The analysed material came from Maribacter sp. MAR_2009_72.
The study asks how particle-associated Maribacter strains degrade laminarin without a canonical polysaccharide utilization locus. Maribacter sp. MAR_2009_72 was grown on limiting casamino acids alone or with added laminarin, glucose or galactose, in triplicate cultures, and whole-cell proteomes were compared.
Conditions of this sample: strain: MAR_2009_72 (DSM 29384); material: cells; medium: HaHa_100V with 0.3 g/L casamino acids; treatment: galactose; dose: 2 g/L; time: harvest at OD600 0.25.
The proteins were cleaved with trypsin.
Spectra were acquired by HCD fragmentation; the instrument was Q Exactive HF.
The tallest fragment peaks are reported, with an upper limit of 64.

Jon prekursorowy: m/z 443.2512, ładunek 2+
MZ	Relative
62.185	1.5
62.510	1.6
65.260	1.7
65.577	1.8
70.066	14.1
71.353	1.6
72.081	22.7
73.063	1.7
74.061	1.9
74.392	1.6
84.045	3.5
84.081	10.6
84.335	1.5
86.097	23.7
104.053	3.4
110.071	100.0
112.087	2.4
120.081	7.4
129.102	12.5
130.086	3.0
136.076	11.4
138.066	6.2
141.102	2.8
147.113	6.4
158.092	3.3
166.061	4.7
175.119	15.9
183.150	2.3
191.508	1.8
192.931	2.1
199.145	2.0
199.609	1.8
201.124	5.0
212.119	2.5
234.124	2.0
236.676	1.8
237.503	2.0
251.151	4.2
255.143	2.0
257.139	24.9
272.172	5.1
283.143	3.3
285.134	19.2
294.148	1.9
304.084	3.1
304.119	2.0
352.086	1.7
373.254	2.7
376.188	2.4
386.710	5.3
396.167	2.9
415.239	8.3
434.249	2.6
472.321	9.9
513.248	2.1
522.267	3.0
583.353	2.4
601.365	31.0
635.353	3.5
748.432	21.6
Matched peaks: 175.119 y_1 +R, 373.254 y_3 +VV, 472.321 y_4 +V, 601.365 y_5 +E, 748.432 y_6 +F, 285.134 b_2 +HF, 513.248 b_4 +EV, 158.092 y_1-NH3, 583.353 y_5-H2O, 396.167 b_3-H2O, 257.139 a_2, 434.249 p-H2O^2, 199.145 internal VV, 376.188 internal FEV, 72.081 imm. V, 84.045 imm. E-H2O, 110.071 imm. H, 112.087 imm. R-NH3, 120.081 imm. F
Leading candidate: HFEVVVR
Conf.: high, 99%
Mods: none | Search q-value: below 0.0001 | Observed mass: 884.488 Da | Order not shown by the fragments: none